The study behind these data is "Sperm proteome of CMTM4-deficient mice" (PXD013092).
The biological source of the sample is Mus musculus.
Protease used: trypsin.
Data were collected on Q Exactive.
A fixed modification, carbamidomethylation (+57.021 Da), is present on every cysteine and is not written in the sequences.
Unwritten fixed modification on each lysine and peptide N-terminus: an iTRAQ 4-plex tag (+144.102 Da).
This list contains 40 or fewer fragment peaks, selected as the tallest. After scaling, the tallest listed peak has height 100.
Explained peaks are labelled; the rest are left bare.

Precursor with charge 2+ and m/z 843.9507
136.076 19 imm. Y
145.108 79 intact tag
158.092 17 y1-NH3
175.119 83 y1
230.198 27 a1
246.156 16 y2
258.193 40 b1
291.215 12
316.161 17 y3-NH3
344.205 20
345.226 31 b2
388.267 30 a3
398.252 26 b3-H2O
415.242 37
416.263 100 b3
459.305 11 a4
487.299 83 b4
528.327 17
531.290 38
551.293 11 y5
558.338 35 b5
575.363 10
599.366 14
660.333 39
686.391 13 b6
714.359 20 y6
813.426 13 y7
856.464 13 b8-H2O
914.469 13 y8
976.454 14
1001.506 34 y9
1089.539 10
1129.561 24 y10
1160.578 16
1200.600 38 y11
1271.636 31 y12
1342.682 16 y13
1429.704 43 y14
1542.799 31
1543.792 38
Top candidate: LSAAAQSTVYAFSAR (0.99)
Elemental formula: C72[13C]3H119N20[15N]O23; Calculated mass: 1685.8859 Da; Precursor mass error: +0.6 ppm; Share of listed intensity explained: 75%; Bond coverage: 12 of 14; From protein: Glutathione peroxidase 1 (Gpx1, P11352); Location: 6-20; Species: Mus musculus; Precursor neutral mass: 1685.887 Da